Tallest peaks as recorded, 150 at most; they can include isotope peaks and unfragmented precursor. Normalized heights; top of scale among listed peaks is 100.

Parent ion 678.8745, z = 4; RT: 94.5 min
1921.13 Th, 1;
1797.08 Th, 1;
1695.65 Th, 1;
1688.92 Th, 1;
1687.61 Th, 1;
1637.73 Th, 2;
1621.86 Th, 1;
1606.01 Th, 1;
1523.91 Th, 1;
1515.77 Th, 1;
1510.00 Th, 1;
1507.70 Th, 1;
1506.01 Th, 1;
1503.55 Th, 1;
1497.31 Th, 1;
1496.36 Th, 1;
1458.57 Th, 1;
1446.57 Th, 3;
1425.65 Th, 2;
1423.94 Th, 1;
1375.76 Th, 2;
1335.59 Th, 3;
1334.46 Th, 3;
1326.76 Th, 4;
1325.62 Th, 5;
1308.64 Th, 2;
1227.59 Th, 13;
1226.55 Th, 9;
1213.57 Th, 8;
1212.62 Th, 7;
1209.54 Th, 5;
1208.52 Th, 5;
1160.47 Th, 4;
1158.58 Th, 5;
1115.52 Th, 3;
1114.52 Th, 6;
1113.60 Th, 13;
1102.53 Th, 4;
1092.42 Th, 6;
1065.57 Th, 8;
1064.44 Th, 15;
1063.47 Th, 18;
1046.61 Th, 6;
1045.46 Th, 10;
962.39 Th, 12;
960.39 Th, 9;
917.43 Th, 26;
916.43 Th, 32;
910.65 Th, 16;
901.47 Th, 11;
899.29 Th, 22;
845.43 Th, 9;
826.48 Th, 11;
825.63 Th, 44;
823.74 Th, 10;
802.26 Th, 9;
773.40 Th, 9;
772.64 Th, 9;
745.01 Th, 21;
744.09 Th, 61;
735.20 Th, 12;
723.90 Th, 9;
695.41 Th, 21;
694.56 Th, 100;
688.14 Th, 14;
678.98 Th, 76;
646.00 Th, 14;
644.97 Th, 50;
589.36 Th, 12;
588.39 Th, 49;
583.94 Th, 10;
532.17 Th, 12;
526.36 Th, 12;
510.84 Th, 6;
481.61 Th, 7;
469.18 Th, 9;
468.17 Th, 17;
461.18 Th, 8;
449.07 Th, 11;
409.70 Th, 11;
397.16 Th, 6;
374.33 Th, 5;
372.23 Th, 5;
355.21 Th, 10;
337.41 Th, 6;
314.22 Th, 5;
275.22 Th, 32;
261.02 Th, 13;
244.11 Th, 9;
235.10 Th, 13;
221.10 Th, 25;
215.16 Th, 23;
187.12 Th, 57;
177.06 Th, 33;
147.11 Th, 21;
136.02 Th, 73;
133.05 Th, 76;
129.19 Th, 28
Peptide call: PSIGIYGLDFYVVLGRPGFSIADKK
Confidence in the match: near certain, 99%
Mods: none
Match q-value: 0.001
Protein: Large ribosomal subunit protein uL5 (Rpl11, Q9CXW4)
Protein positions: 121-145
Protein's organism: Mus musculus
Measured neutral mass: 2711.469 Da
Specificity: one end was not made by the enzyme
Order not shown by the fragments: P1-G4, Y6-G7, L8-D9, G15-R16, P17-I21, A22-D23
Peak annotations: 147.11 y1+, 275.22 y2+, 461.18 y4+, 962.39 y9+, 481.61 y9++, 588.39 y11++, 644.97 y12++, 694.56 y13++, 744.09 y14++, 825.63 y15++, 1797.08 y16+, 899.29 y16++, 355.21 b4+, 468.17 b5+, 688.14 b7+, 916.43 b9+, 1063.47 b10+, 1226.55 b11+, 1325.62 b12+, 372.23 y3-H2O+, 1158.58 y11-NH3+, 1045.46 b10-H2O+, 773.40 a8+, 129.19 y1-H2O+ or y2-H2O++, 136.02 immonium Y, 1046.61 b10-H2O+ 13C, 1064.44 b10+ 13C, 1326.76 b12+ 13C

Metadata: Peptides were generated by digestion with trypsin. The spectra come from Orbitrap Fusion, and fragmentation was by HCD. Low-resolution MS/MS; allow 0.5 m/z on fragment masses.